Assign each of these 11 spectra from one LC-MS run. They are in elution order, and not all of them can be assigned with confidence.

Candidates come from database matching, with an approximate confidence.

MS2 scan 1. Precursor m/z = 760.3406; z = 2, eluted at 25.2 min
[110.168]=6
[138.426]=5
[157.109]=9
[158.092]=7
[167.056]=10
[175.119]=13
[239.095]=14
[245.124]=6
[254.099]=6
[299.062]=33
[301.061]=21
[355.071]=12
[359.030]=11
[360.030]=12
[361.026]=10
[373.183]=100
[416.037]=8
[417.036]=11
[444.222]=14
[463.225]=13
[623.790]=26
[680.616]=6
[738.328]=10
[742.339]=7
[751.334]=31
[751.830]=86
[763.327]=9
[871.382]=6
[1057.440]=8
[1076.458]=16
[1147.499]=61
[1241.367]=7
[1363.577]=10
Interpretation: RTDAPSEGGE[Carbamidomethyl]GSGSR
Reliability: leaning
Not ruled out: RTDAPSE[Carbamidomethyl]GGEGSGSR, doubtful
Neutral mass: 1518.667 Da
Identified fragments, taking the likeliest candidate: 157.109 is y1-H2O, 158.092 is y1-NH3, 175.119 is y1, 245.124 is y2-NH3, 373.183 is b3, 444.222 is b4, 463.225 is y5, 751.334 is precursor-H2O 2+, 751.830 is precursor-NH3 2+, 763.327 is y8, 871.382 is b9, 1057.440 is b10, 1076.458 is y11, 1147.499 is y12, 1363.577 is y14

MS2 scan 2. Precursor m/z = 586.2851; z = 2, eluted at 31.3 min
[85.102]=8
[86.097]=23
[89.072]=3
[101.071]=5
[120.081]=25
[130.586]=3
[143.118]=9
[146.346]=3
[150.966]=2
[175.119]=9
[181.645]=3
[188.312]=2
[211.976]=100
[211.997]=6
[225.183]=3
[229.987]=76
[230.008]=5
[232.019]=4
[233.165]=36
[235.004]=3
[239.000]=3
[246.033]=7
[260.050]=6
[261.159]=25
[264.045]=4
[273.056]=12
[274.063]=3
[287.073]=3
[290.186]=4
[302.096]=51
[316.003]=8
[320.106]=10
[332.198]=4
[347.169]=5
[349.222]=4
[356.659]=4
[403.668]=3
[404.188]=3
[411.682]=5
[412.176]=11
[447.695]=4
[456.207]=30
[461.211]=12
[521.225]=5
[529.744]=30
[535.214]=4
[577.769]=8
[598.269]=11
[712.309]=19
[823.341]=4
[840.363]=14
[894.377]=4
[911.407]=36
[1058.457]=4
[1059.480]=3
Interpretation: LFAQNHND[Carbamidomethyl]R
Reliability: leaning
Not ruled out: none in contention
Neutral mass: 1170.556 Da
Identified fragments: 86.097 is imm L/I, 101.071 is imm Q, 120.081 is imm F, 175.119 is y1, 233.165 is a2, 261.159 is b2, 332.198 is b3, 347.169 is y2, 356.659 is y5 2+, 411.682 is y6-H2O 2+, 412.176 is y6-NH3 2+, 447.695 is y7-NH3 2+, 456.207 is y7 2+, 461.211 is y3, 521.225 is y8-NH3 2+, 529.744 is y8 2+, 577.769 is precursor-NH3 2+, 598.269 is y4, 712.309 is y5, 823.341 is y6-NH3, 840.363 is y6, 894.377 is y7-NH3, 911.407 is y7

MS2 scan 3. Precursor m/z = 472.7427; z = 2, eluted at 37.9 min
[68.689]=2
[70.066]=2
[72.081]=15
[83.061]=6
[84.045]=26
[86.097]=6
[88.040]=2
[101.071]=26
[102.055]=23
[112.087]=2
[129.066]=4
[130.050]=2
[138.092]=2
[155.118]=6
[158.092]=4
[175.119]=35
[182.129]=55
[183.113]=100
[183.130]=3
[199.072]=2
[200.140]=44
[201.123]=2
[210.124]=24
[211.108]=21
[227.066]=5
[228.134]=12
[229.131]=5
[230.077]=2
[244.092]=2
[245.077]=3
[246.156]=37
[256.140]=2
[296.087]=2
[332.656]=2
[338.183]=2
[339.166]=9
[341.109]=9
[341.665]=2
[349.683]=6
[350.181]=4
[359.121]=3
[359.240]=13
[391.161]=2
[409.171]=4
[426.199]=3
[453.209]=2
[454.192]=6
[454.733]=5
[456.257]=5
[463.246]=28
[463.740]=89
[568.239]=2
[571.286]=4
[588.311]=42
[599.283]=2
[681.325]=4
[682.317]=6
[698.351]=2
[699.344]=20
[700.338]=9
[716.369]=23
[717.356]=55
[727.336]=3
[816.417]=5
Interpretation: QVQ[Deamidated]DNLAR
Reliability: fairly confident
Not ruled out: QVQDN[Deamidated]LAR, doubtful
Precursor mass error: -1.5 ppm | Bonds covered: 6 of 7 | Neutral mass: 943.471 Da
Identified fragments, taking the likeliest candidate: 72.081 is imm V, 84.045 is imm Q-NH3, 86.097 is imm L/I, 88.040 is imm D, 101.071 is a1, 112.087 is imm R-NH3, 158.092 is y1-NH3, 175.119 is y1, 200.140 is a2, 210.124 is b2-H2O, 211.108 is b2-NH3, 228.134 is b2, 229.131 is y2-NH3, 230.077 is internal DN, 245.077 is internal Q[Deamidated]D, 246.156 is y2, 339.166 is b3-H2O, 359.121 is internal Q[Deamidated]DN, 359.240 is y3, 454.192 is b4-H2O, 456.257 is y4-NH3, 463.740 is precursor-H2O 2+, 568.239 is b5-H2O, 571.286 is y5-NH3, 588.311 is y5, 681.325 is b6-H2O, 717.356 is y6, 816.417 is y7

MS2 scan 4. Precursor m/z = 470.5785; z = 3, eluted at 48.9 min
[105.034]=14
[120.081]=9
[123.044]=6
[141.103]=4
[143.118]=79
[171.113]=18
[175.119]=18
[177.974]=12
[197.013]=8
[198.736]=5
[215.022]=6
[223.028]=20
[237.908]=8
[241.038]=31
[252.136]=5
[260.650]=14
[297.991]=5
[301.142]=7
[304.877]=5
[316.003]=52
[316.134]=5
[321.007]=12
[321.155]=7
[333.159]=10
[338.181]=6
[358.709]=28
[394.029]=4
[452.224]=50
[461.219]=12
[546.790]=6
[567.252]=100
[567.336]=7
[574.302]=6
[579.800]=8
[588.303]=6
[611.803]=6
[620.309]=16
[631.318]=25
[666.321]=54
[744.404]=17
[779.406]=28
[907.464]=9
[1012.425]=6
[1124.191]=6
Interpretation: AVM[Oxidation]K[Carbamidomethyl]QLVDNYR
Reliability: leaning
Not ruled out: none in contention
Neutral mass: 1408.714 Da
Identified fragments: 143.118 is a2, 171.113 is b2, 175.119 is y1, 252.136 is b4 2+, 321.155 is y2-NH3, 333.159 is internal M[Oxidation]K[Carbamidomethyl], 338.181 is y2, 452.224 is y3, 461.219 is internal M[Oxidation]K[Carbamidomethyl]Q, 546.790 is y8 2+, 567.252 is y4, 574.302 is internal M[Oxidation]K[Carbamidomethyl]QL, 611.803 is y9-NH3 2+, 620.309 is y9 2+, 631.318 is b5, 666.321 is y5, 744.404 is b6, 779.406 is y6, 907.464 is y7

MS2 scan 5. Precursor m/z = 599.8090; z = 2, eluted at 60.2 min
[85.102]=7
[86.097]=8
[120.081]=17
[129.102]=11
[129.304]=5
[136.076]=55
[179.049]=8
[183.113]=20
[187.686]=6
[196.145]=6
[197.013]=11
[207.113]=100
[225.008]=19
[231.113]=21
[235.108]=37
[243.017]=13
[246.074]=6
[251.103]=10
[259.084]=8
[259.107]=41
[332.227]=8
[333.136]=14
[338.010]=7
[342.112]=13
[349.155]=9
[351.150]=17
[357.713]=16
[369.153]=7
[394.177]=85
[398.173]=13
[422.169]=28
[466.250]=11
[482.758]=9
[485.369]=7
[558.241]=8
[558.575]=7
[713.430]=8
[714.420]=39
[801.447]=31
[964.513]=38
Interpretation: SFYSPD[Carbamidomethyl]IGKK
Reliability: doubtful
Not ruled out: SFYSPDIGK[Carbamidomethyl]K, doubtful
Neutral mass: 1197.603 Da
Identified fragments, taking the likeliest candidate: 86.097 is imm L/I, 120.081 is imm F, 129.102 is y1-H2O, 136.076 is imm Y, 207.113 is a2, 235.108 is b2, 251.103 is internal YS, 332.227 is y3, 357.713 is y6 2+, 398.173 is b3, 482.758 is y8 2+, 714.420 is y6, 801.447 is y7, 964.513 is y8

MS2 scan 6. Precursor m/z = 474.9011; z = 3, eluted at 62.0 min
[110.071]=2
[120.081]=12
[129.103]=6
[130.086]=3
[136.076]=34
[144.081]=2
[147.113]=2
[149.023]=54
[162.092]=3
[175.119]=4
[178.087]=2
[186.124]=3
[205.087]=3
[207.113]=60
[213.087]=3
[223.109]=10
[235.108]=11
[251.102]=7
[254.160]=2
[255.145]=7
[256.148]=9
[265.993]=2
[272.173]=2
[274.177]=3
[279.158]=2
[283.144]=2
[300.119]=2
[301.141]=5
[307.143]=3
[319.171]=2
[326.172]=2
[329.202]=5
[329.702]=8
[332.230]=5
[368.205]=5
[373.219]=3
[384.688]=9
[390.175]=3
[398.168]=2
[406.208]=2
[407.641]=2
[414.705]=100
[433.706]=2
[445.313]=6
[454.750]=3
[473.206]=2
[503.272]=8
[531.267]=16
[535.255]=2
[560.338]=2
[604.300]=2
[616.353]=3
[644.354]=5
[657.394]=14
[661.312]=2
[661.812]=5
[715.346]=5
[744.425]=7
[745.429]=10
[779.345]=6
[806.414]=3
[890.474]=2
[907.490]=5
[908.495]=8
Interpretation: RPNYLPM[Oxidation]EVC[Carbamidomethyl]K
Reliability: fairly confident
Not ruled out: none in contention
Precursor mass error: +1.4 ppm | Bonds covered: 8 of 10 | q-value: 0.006 | Neutral mass: 1421.681 Da | Termini: one end was not made by the enzyme
Identified fragments: 129.103 is y1-H2O, 130.086 is y1-NH3, 136.076 is imm Y, 147.113 is y1, 254.160 is b2, 307.143 is y2, 368.205 is b3, 390.175 is y6 2+, 406.208 is y3, 503.272 is a4, 531.267 is b4, 535.255 is y4, 616.353 is a5, 644.354 is b5, 715.346 is y6-CH4SO, 779.345 is y6

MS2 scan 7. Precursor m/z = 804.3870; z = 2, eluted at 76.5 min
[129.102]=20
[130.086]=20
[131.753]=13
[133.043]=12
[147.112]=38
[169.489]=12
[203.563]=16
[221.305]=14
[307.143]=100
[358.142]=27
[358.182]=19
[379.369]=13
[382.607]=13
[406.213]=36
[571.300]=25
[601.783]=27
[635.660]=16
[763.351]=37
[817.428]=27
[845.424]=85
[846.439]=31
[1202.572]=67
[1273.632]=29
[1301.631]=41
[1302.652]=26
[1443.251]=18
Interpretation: SNRPNYLPMEVC[Carbamidomethyl]K
Reliability: fairly confident
Not ruled out: none in contention
Precursor mass error: -0.1 ppm | Bonds covered: 5 of 12 | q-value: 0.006 | Neutral mass: 1606.759 Da | Termini: one end was not made by the enzyme
Identified fragments: 129.102 is y1-H2O, 130.086 is y1-NH3, 133.043 is imm C(cam), 147.112 is y1, 307.143 is y2, 358.142 is internal PME, 358.182 is b3, 406.213 is y3, 601.783 is b10 2+, 763.351 is y6, 817.428 is a7, 845.424 is b7, 1202.572 is b10, 1273.632 is a11, 1301.631 is b11

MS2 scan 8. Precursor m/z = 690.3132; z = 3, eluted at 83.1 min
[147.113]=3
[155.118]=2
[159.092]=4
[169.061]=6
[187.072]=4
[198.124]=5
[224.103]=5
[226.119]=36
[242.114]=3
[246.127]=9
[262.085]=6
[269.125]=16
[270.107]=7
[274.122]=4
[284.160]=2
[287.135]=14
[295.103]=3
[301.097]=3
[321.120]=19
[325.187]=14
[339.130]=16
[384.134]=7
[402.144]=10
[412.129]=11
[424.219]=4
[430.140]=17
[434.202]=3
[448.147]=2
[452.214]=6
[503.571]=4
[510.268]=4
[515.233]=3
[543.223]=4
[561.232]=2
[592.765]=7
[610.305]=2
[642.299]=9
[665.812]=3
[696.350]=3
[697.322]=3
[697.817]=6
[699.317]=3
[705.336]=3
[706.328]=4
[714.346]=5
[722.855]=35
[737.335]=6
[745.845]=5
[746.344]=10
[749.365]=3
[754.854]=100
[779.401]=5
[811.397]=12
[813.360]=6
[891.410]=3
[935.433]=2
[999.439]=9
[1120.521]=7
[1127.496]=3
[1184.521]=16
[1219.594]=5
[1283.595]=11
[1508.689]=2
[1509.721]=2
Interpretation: EGTC[Carbamidomethyl]LPQVGQWNM[Oxidation]M[Dioxidation]NKK
Reliability: fairly confident
Not ruled out: none in contention
Precursor mass error: +0.1 ppm | Bonds covered: 12 of 16 | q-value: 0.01 | Neutral mass: 2067.918 Da
Identified fragments: 147.113 is y1, 159.092 is imm W, 169.061 is b2-H2O, 187.072 is b2, 198.124 is internal PQ-CO, 226.119 is internal PQ, 246.127 is internal C[Carbamidomethyl]L-CO, 262.085 is internal TC[Carbamidomethyl], 270.107 is b3-H2O, 274.122 is internal C[Carbamidomethyl]L, 325.187 is internal PQV, 430.140 is b4-H2O, 448.147 is b4, 510.268 is internal PQVGQ, 543.223 is b5-H2O, 561.232 is b5, 592.765 is y9 2+, 642.299 is y10 2+, 696.350 is internal PQVGQW, 697.817 is y11-NH3 2+, 699.317 is y5, 706.328 is y11 2+, 722.855 is y12-CH4SO 2+, 746.344 is y12-NH3 2+, 749.365 is y6-CH4SO, 754.854 is y12 2+, 779.401 is y13-CH4SO 2+, 811.397 is y13 2+, 813.360 is y6, 891.410 is y14 2+, 999.439 is y7, 1120.521 is y9-CH4SO, 1127.496 is y8, 1184.521 is y9, 1219.594 is y10-CH4SO, 1283.595 is y10, 1508.689 is y12

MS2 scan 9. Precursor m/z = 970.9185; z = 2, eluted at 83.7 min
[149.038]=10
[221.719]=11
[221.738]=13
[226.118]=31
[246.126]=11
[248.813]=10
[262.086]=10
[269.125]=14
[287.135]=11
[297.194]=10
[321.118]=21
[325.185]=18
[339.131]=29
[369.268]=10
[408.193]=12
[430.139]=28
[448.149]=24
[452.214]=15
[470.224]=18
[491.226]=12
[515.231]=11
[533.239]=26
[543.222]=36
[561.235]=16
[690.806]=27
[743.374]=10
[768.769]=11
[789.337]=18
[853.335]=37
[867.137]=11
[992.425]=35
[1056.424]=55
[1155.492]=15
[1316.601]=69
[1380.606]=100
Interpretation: EGTC[Carbamidomethyl]LPQVGQW[Dioxidation]NMM[Oxidation]NK
Reliability: doubtful
Not ruled out: EGTC[Carbamidomethyl]LPQVGQWNM[Dioxidation]M[Oxidation]NK, doubtful
Neutral mass: 1939.822 Da
Identified fragments, taking the likeliest candidate: 325.185 is internal PQV, 408.193 is y3, 430.139 is b4-H2O, 448.149 is b4, 533.239 is a5, 543.222 is b5-H2O, 561.235 is b5, 690.806 is y11 2+, 992.425 is y8-CH4SO, 1056.424 is y8, 1155.492 is y9, 1316.601 is y11-CH4SO, 1380.606 is y11

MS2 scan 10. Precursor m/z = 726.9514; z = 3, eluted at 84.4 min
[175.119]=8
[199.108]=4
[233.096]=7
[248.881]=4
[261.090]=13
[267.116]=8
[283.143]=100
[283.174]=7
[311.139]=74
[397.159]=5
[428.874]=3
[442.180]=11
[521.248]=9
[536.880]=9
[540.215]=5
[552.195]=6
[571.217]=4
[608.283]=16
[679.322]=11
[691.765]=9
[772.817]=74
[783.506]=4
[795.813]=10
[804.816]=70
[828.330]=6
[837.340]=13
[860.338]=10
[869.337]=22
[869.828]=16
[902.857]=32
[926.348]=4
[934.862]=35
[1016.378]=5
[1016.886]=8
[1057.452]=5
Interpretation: FYMEPETSDSGSM[Oxidation]ASGSMAR with a sodium ion in place of a proton (+21.982 Da) (unlocalised)
Reliability: fairly confident
Not ruled out: none in contention
Neutral mass: 2177.832 Da
Identified fragments: 175.119 is y1, 233.096 is internal ME-CO, 261.090 is internal ME, 283.143 is a2, 311.139 is b2, 442.180 is b3, 521.248 is y5, 552.195 is internal PETSD[Cation:Na], 571.217 is b4, 608.283 is y6, 679.322 is y7, 691.765 is y14 2+, 772.817 is y16-CH4SO 2+, 795.813 is y16-H2O 2+, 804.816 is y16 2+, 837.340 is y17-CH4SO 2+, 860.338 is y17-H2O 2+, 869.337 is y17 2+, 902.857 is y18-CH4SO 2+, 926.348 is y18-NH3 2+, 934.862 is y18 2+, 1016.378 is y19 2+, 1016.886 is y19 2+ isotope, 1057.452 is y11

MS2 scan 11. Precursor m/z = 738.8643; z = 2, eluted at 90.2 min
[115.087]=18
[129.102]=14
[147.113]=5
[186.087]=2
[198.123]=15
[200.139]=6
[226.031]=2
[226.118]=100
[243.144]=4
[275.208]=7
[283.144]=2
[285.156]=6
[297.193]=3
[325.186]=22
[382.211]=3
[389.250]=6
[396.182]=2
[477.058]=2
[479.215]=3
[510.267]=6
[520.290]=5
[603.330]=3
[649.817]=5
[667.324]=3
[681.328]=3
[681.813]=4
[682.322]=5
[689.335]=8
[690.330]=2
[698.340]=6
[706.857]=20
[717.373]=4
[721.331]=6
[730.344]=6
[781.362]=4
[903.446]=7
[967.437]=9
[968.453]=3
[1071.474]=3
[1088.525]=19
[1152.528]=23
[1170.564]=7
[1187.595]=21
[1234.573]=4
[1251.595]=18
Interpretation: PQVGQWNM[Oxidation]MNKK
Reliability: fairly confident
Not ruled out: none in contention
Precursor mass error: +8.6 ppm | Bonds covered: 11 of 11 | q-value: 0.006 | Neutral mass: 1475.714 Da | Termini: one end was not made by the enzyme
Identified fragments: 129.102 is y1-H2O, 147.113 is y1, 186.087 is internal GQ, 198.123 is a2, 226.118 is b2, 243.144 is internal NK, 275.208 is y2, 285.156 is internal QVG, 297.193 is a3, 325.186 is b3, 382.211 is b4, 389.250 is y3, 510.267 is b5, 520.290 is y4, 603.330 is y5-CH4SO, 667.324 is y5, 681.813 is y11-NH3 2+, 690.330 is y11 2+, 706.857 is precursor-CH4SO 2+, 717.373 is y6-CH4SO, 730.344 is precursor-NH3 2+, 781.362 is y6, 903.446 is y7-CH4SO, 1088.525 is y9-CH4SO, 1152.528 is y9, 1187.595 is y10-CH4SO, 1234.573 is y10-NH3, 1251.595 is y10

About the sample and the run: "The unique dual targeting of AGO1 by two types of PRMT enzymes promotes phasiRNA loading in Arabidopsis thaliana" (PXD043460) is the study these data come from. Sample source (organism): Arabidopsis thaliana. SDS-PAGE band excised, reduced (DTT), alkylated (iodoacetamide), in-gel trypsin digest; nanoLC C18 (Easy-nLC 1000) coupled to Q Exactive Plus, positive mode, DDA top10 HCD. Experimental condition: extract: in-gel trypsin digest. Proteolysis: trypsin.